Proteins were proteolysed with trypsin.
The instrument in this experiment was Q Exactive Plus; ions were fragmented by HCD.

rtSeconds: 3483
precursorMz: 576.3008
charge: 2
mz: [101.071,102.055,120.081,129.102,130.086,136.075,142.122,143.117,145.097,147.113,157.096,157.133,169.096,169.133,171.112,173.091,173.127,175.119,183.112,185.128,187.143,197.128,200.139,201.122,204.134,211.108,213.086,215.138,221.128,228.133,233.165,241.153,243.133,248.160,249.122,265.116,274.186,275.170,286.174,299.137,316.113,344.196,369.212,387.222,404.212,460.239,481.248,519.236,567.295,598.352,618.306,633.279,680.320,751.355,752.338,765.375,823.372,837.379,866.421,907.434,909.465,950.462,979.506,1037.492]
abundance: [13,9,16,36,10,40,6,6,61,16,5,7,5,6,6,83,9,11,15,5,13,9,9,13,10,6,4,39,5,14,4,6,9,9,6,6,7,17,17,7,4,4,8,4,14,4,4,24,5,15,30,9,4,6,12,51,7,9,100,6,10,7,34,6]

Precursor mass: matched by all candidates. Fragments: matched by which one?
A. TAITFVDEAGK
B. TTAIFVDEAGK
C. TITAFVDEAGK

Option A.

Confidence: 0.99
Ions assigned: 866.421: y8 | 173.091: b2 | 145.097: a2 | 765.375: y7 | 215.138: int IT | 129.102: y1-H2O | 979.506: y9 | 618.306: y6 | 519.236: y5 | 275.170: y3 | 286.174: b3 | 147.113: y1 | 120.081: imm F | 404.212: y4 | 187.143: int IT-CO | 130.086: y1-NH3 | 204.134: y2 | 197.128: int IT-H2O | 102.055: imm E | 369.212: b4-H2O | 157.133: int AI-CO | 249.122: int TF | 185.128: int AI | 567.295: prec-H2O^2 | 221.128: int TF-CO | 481.248: y9-H2O^2 | 387.222: b4 | 316.113: int DEA